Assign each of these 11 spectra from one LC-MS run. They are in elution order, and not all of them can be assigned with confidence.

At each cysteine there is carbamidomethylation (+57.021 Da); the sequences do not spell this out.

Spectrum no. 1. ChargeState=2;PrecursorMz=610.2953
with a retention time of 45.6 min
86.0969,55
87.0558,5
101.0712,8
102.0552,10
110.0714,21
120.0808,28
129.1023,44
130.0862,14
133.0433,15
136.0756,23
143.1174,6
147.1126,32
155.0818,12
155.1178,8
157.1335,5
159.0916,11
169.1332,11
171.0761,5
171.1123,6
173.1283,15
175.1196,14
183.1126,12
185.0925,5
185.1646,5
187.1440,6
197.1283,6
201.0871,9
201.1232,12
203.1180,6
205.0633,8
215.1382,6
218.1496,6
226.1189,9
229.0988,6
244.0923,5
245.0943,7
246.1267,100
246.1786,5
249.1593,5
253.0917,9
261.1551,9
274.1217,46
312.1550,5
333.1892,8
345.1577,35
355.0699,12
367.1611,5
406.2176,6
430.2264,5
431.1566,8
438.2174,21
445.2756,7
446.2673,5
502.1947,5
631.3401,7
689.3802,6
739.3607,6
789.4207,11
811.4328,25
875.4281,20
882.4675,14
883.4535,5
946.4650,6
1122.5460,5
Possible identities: {"CLAPM(+15.99)ADALNK": "probable"}
Molecular formula: C50H86N14O17S2 | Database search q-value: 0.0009
Identified fragments: 147.1126: y_1+, 261.1551: y_2+, 445.2756: y_4+, 631.3401: y_6+, 875.4281: y_8+, 438.2174: y_8++, 946.4650: y_9+, 274.1217: b_2+, 345.1577: b_3+, 129.1023: y_1-H2O+, 130.0862: y_1-NH3+, 811.4328: y_8-CH4SO+, 406.2176: y_8-CH4SO++, 882.4675: y_9-CH4SO+, 133.0433: a_1+, 246.1267: a_2+, 245.0943: int(PM(+15.99)), 431.1566: int(PM(+15.99)AD), 502.1947: int(PM(+15.99)ADA), 86.0969: imm L/I, 87.0558: imm N

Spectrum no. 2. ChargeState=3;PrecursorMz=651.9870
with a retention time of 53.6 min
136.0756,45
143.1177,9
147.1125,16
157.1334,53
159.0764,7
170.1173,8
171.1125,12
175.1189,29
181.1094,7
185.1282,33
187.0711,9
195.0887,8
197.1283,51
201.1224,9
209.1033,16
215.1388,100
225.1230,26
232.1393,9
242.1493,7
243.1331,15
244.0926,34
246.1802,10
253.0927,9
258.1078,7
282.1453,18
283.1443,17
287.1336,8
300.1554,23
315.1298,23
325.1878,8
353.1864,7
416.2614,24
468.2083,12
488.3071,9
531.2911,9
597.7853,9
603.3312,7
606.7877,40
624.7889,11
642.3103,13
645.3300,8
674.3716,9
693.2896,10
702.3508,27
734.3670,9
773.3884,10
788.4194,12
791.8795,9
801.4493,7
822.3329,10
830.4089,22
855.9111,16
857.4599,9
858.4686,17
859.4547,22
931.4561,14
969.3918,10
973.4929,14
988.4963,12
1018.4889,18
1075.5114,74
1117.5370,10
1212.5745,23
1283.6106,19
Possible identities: {"EIGADAIAHGSTGAGNDQIR selected as M+1": "confident"}
Molecular formula: C79H129N27O31 | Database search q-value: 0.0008
Identified fragments: 175.1189: y_1+, 416.2614: y_3+, 531.2911: y_4+, 645.3300: y_5+, 702.3508: y_6+, 773.3884: y_7+, 830.4089: y_8+, 931.4561: y_9+, 1018.4889: y_10+, 1075.5114: y_11+, 1212.5745: y_12+, 606.7877: y_12++, 1283.6106: y_13+, 642.3103: y_13++, 734.3670: y_15++, 791.8795: y_16++, 855.9111: y_18++, 243.1331: b_2+, 300.1554: b_3+, 597.7853: y_12-H2O++, 225.1230: b_2-H2O+, 282.1453: b_3-H2O+, 468.2083: b_5-H2O+, 215.1388: a_2+, 143.1177: int(IG-CO), 157.1334: int(AI-CO), 159.0764: int(TG), 171.1125: int(IG), 181.1094: int(AH-CO), 185.1282: int(AI), 187.0711: int(AD), 195.0887: int(HG), 209.1033: int(AH), 242.1493: int(QI), 244.0926: int(DQ), 258.1078: int(ADA), 287.1336: int(TGAG), 315.1298: int(GADA)

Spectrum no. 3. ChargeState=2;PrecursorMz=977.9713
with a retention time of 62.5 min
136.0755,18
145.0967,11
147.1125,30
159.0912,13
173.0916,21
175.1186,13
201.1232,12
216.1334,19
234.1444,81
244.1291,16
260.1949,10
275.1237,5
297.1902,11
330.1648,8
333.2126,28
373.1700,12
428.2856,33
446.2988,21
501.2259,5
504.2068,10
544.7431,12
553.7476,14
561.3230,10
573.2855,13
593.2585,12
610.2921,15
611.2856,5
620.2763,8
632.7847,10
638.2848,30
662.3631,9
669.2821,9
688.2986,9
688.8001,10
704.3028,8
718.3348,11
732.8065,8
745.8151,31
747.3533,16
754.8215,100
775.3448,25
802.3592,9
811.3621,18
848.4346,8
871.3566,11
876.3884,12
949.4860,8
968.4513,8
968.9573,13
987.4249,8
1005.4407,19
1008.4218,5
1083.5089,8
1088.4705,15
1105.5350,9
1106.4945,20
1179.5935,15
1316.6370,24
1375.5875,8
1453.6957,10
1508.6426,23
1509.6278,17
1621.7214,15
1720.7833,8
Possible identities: {"TAAEQHHTQ(+0.98)TWTDLVSK selected as M+1": "probable"}
Molecular formula: C84H128N24O30
Identified fragments: 147.1125: y_1+, 234.1444: y_2+, 333.2126: y_3+, 446.2988: y_4+, 561.3230: y_5+, 662.3631: y_6+, 848.4346: y_7+, 949.4860: y_8+, 1179.5935: y_10+, 1316.6370: y_11+, 1453.6957: y_12+, 173.0916: b_2+, 244.1291: b_3+, 373.1700: b_4+, 501.2259: b_5+, 638.2848: b_6+, 775.3448: b_7+, 876.3884: b_8+, 1005.4407: b_9+, 1106.4945: b_10+, 553.7476: b_10++, 1508.6426: b_13+, 754.8215: b_13++, 1621.7214: b_14+, 811.3621: b_14++, 1720.7833: b_15+, 428.2856: y_4-H2O+, 620.2763: b_6-H2O+, 987.4249: b_9-H2O+, 1088.4705: b_10-H2O+, 544.7431: b_10-H2O++, 1375.5875: b_12-H2O+, 688.2986: b_12-H2O++, 688.8001: b_12-NH3++, 745.8151: b_13-H2O++, 802.3592: b_14-H2O++, 145.0967: a_2+, 216.1334: a_3+, 610.2921: a_6+, 747.3533: a_7+, 968.4513: precursor-H2O++, 968.9573: precursor-NH3++, 275.1237: int(HH), 330.1648: int(TDL), 504.2068: int(TWTD), 159.0912: imm W

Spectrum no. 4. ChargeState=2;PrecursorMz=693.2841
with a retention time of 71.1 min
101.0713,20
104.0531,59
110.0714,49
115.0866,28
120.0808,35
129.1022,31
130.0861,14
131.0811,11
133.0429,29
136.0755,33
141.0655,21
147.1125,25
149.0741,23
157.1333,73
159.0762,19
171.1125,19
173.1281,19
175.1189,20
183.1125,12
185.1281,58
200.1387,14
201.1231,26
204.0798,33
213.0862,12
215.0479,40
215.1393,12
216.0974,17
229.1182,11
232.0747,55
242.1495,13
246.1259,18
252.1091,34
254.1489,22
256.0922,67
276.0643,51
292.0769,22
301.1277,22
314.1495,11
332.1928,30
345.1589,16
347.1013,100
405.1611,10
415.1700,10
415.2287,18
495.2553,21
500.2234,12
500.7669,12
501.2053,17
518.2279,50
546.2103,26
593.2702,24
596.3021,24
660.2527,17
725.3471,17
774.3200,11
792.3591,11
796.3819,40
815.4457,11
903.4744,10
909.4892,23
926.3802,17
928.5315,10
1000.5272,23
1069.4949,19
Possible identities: {"ACDLGGMYHNTF": "possible"}
Identified fragments: 518.2279: y_4+, 926.3802: y_8+, 232.0747: b_2+, 347.1013: b_3+, 500.2234: y_4-H2O+, 501.2053: y_4-NH3+, 204.0798: a_2+, 415.1700: int(YHN), 546.2103: int(MYHN), 104.0531: imm M, 110.0714: imm H, 120.0808: imm F, 133.0429: imm C(cam), 136.0755: imm Y

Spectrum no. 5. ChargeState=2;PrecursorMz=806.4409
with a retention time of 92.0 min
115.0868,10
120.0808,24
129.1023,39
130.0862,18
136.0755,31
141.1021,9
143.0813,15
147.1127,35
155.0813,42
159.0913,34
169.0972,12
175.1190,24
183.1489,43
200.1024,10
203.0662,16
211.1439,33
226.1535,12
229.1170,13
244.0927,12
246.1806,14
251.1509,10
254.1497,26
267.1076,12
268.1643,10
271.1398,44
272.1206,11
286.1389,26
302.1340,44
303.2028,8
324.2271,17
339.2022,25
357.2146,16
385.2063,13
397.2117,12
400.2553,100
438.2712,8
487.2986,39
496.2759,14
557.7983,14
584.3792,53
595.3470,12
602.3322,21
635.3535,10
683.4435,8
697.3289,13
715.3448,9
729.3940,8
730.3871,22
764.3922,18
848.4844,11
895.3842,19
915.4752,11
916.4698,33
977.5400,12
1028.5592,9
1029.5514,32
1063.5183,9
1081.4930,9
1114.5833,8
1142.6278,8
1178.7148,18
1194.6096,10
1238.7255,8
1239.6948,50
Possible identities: unidentified

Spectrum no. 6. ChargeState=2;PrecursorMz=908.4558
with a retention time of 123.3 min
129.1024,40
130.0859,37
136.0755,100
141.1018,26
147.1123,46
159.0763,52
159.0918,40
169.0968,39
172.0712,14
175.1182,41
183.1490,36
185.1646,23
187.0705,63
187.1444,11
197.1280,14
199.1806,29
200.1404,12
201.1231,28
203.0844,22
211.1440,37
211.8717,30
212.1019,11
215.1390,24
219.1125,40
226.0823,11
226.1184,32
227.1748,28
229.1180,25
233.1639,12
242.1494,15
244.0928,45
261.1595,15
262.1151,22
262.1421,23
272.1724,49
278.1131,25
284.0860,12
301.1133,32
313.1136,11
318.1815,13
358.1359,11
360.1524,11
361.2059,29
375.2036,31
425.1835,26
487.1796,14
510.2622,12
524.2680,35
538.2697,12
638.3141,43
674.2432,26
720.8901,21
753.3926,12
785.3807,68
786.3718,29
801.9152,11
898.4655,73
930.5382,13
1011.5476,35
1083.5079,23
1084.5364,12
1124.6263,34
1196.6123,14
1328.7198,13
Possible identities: {"DAGNEGFLIIFNYVDK selected as M+1": "confident"}
Molecular formula: C84H123N19O26 | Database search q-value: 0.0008
Identified fragments: 147.1123: y_1+, 262.1421: y_2+, 361.2059: y_3+, 524.2680: y_4+, 638.3141: y_5+, 785.3807: y_6+, 898.4655: y_7+, 1011.5476: y_8+, 1124.6263: y_9+, 1328.7198: y_11+, 187.0705: b_2+, 244.0928: b_3+, 358.1359: b_4+, 487.1796: b_5+, 129.1024: y_1-H2O+, 130.0859: y_1-NH3+, 226.0823: b_3-H2O+, 674.2432: b_7-NH3+, 159.0763: a_2+, 172.0712: int(GN), 199.1806: int(LI-CO), 227.1748: int(LI), 233.1639: int(FL-CO), 261.1595: int(FL), 278.1131: int(NY), 301.1133: int(GNE), 318.1815: int(GFL), 375.2036: int(IFN), 425.1835: int(FNY), 136.0755: imm Y

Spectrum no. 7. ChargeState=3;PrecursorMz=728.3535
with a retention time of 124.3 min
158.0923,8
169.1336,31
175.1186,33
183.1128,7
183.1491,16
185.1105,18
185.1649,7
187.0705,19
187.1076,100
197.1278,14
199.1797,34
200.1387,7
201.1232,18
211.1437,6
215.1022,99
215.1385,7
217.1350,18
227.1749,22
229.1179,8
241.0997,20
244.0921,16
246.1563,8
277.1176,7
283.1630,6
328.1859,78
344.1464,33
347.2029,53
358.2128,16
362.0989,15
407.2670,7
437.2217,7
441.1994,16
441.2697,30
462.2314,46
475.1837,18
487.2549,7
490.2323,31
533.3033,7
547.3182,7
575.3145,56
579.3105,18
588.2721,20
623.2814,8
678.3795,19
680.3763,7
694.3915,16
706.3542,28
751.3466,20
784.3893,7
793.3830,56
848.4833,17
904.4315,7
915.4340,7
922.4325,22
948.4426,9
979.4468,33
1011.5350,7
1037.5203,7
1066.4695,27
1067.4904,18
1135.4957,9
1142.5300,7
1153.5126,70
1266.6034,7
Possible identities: {"DVLIIDDMISSGESMIDTAR selected as M+2": "confident"}
Molecular formula: C90H153N23O35S2 | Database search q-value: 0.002
Identified fragments: 175.1186: y_1+, 246.1563: y_2+, 347.2029: y_3+, 462.2314: y_4+, 575.3145: y_5+, 706.3542: y_6+, 793.3830: y_7+, 922.4325: y_8+, 979.4468: y_9+, 490.2323: y_9++, 1066.4695: y_10+, 1153.5126: y_11+, 1266.6034: y_12+, 215.1022: b_2+, 328.1859: b_3+, 441.2697: b_4+, 915.4340: b_8+, 158.0923: y_1-NH3+, 904.4315: y_8-H2O+, 1135.4957: y_11-H2O+, 187.1076: a_2+, 183.1128: int(IS-H2O), 187.0705: int(GE), 199.1797: int(LI-CO), 201.1232: int(IS), 227.1749: int(LI), 229.1179: int(ID), 344.1464: int(IDD), 362.0989: int(DDM), 475.1837: int(IDDM)

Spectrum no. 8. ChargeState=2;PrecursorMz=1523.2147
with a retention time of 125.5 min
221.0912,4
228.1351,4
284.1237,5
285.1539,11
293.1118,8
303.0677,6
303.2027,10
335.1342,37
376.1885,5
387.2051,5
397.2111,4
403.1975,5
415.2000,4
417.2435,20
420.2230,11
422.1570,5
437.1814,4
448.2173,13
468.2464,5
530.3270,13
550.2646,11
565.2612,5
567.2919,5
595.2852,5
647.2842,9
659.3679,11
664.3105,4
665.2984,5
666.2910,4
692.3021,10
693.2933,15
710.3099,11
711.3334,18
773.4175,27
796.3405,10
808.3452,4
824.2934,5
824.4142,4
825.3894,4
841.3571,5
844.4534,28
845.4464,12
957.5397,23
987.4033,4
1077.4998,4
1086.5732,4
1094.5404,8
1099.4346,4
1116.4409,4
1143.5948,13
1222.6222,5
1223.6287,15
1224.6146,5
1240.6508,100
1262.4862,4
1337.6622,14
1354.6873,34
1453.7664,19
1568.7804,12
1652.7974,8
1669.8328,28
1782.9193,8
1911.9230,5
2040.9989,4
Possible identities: {"YGNLFDMYEEITDVNPGELANEINGVK selected as M+1": "confident"}
Molecular formula: C134H202N32O47S | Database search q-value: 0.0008
Identified fragments: 303.2027: y_3+, 417.2435: y_4+, 530.3270: y_5+, 659.3679: y_6+, 773.4175: y_7+, 844.4534: y_8+, 957.5397: y_9+, 1086.5732: y_10+, 1143.5948: y_11+, 1240.6508: y_12+, 1354.6873: y_13+, 1453.7664: y_14+, 1568.7804: y_15+, 1669.8328: y_16+, 1782.9193: y_17+, 2040.9989: y_19+, 221.0912: b_2+, 335.1342: b_3+, 448.2173: b_4+, 595.2852: b_5+, 710.3099: b_6+, 841.3571: b_7+, 1262.4862: b_10+, 1223.6287: y_12-NH3+, 1337.6622: y_13-NH3+, 1652.7974: y_16-NH3+, 692.3021: b_6-H2O+, 693.2933: b_6-NH3+, 1116.4409: b_9-NH3+, 420.2230: a_4+, 567.2919: a_5+, 228.1351: int(NL), 284.1237: int(PGE), 285.1539: int(GNL), 293.1118: int(YE), 376.1885: int(LFD), 422.1570: int(YEE), 468.2464: int(PGELA)

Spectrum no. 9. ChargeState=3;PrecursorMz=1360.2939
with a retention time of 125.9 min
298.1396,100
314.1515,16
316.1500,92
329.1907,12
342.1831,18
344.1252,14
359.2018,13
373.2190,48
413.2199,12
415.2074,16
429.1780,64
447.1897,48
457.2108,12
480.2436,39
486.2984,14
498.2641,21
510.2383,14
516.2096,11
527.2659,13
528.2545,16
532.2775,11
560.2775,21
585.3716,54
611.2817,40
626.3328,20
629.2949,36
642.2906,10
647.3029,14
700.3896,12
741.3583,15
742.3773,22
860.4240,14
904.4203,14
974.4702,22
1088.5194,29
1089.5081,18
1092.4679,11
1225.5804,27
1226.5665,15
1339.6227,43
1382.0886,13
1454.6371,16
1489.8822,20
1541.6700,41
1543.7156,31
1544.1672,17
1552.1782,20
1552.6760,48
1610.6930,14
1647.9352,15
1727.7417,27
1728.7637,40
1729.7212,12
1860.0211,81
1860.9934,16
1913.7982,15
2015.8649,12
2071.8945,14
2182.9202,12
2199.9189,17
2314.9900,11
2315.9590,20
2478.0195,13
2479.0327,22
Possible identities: {"DVTMISLVDPMLANVYDQGTWWSDNHNNCDVITPR selected as M+2": "possible", "DVTMISLVDPMLAN(+0.98)VYDQGTWWSDNHNNCDVITPR selected as M+1": "unlikely", "DVTMISLVDPMLANVYDQ(+0.98)GTWWSDNHNNCDVITPR selected as M+1": "unlikely"}
The extra dalton could be deamidation or an isotope peak.
Identified fragments (first sequence): 373.2190: y_3+, 486.2984: y_4+, 585.3716: y_5+, 700.3896: y_6+, 860.4240: y_7+, 1088.5194: y_9+, 1225.5804: y_10+, 1339.6227: y_11+, 1454.6371: y_12+, 1541.6700: y_13+, 1727.7417: y_14+, 1913.7982: y_15+, 2071.8945: y_17+, 2199.9189: y_18+, 2314.9900: y_19+, 2478.0195: y_20+, 316.1500: b_3+, 447.1897: b_4+, 560.2775: b_5+, 647.3029: b_6+, 974.4702: b_9+, 1552.1782: b_27++, 342.1831: y_6-NH3++, 2182.9202: y_18-NH3+, 298.1396: b_3-H2O+, 429.1780: b_4-H2O+, 629.2949: b_6-H2O+, 742.3773: b_7-H2O+, 1543.7156: b_27-NH3++, 532.2775: a_5+, 344.1252: int(DPM), 413.2199: int(PMLA), 457.2108: int(DPML), 527.2659: int(PMLAN), 626.3328: int(PMLANV), 1552.6760: b_27++ isotope, 2479.0327: y_20+ isotope

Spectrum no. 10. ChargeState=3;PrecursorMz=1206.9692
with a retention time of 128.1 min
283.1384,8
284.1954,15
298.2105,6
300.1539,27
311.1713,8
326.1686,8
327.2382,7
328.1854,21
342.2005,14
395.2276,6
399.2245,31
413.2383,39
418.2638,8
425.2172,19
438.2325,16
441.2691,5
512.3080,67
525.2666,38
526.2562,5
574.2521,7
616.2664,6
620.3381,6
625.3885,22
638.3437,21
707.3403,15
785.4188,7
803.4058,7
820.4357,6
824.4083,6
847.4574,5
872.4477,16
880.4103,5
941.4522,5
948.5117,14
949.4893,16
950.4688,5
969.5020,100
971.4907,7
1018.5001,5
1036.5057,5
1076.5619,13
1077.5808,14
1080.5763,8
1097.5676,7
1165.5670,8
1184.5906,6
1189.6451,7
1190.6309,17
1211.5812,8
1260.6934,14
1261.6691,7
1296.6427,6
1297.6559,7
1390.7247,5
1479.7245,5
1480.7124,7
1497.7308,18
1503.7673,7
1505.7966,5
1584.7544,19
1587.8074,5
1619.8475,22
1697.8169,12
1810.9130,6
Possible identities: {"AIGLPM(+15.99)SELITDKFPLEQ(+0.98)INEALQTNLAMTGLK selected as M+2": "likely", "AIGLPM(+15.99)SELITDKFPLEQIN(+0.98)EALQTNLAMTGLK selected as M+2": "unlikely", "AIGLPM(+15.99)SELITDKFPLEQINEALQTNLAMTGLK selected as M+3": "unlikely"}
The extra dalton could be deamidation or an isotope peak.
Identified fragments (first sequence): 418.2638: y_4+, 620.3381: y_6+, 847.4574: y_8+, 948.5117: y_9+, 1076.5619: y_10+, 1189.6451: y_11+, 1260.6934: y_12+, 1503.7673: y_14+

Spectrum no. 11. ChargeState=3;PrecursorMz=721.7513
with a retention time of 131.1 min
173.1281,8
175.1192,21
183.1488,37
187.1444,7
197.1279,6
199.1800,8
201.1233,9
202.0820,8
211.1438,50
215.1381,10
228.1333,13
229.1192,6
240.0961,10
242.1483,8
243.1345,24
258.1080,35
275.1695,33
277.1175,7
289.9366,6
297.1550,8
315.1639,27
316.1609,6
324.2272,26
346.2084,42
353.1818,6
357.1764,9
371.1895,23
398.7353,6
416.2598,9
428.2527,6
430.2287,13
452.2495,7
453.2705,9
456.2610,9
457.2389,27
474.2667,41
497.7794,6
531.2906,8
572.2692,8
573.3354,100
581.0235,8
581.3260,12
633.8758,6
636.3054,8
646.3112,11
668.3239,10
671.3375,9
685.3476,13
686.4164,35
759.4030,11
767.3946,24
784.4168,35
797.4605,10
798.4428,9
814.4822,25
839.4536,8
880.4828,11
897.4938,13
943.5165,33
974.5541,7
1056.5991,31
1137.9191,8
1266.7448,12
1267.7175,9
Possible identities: no peptide assigned

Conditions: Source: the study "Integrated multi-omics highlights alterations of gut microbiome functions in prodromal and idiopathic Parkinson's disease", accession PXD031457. Experimental condition: organism: human gut metagenome; material: feces. Digestion enzyme: trypsin. The mass spectrometer was Q Exactive HF.